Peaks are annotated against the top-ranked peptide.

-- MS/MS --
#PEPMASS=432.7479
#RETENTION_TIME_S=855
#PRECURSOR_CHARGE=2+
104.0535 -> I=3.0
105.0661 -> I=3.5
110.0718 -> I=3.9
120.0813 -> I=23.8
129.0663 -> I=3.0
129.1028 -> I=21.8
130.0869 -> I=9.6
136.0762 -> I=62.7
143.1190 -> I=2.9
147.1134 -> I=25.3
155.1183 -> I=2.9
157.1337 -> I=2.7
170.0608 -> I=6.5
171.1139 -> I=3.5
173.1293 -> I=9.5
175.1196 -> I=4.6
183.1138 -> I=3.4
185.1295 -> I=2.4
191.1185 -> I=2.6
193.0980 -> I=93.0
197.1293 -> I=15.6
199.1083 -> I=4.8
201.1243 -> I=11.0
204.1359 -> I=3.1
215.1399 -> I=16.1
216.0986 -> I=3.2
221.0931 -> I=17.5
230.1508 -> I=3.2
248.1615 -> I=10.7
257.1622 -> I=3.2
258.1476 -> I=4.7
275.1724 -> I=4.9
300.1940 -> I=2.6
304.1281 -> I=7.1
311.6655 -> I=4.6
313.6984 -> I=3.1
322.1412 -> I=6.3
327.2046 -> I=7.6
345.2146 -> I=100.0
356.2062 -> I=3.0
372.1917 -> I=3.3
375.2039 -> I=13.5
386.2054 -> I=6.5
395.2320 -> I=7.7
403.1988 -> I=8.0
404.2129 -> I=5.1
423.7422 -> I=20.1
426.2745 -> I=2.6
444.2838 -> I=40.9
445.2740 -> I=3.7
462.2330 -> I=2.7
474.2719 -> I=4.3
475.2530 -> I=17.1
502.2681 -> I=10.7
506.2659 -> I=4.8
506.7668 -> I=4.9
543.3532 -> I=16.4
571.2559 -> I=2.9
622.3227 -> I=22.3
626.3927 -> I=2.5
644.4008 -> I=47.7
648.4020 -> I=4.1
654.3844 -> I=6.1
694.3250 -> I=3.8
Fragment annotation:
ion	m/z
y1	147.1134
y2	248.1615
y3	345.2146
y4	444.2838
y5	543.3532
y6	644.4008
b2	221.0931
b3	322.1412
y1-H2O	129.1028
y1-NH3	130.0869
y2-H2O	230.1508
y3-H2O	327.2046
y4-H2O	426.2745
y6-H2O	626.3927
y6-H2O++	313.6984
y7-H2O++	395.2320
b3-H2O	304.1281
b4-H2O	403.1988
b5-H2O	502.2681
a2	193.0980
precursor-H2O++	423.7422
int PT-CO	171.1139
int TV-CO	173.1293
int TV-H2O	183.1138
int VP	197.1293
int PT	199.1083
int TV	201.1243
int TVV	300.1940
imm. Y	136.0762
Candidate sequences: {"GYTVVPTK": 0.99}
Elemental formula: C40H65N9O12
Precursor mass error: +6.9 ppm
Protein's organism: Nitratidesulfovibrio vulgaris

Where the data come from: Species listed for the study: Nitratidesulfovibrio vulgaris str. Hildenborough and Methanococcus maripaludis S2. Sample details: material: whole cells; medium: CCMA medium, anaerobic, 37 °C; time: stationary phase. The proteins had been digested by trypsin. Spectra from Orbitrap Exploris 480, fragmentation method HCD.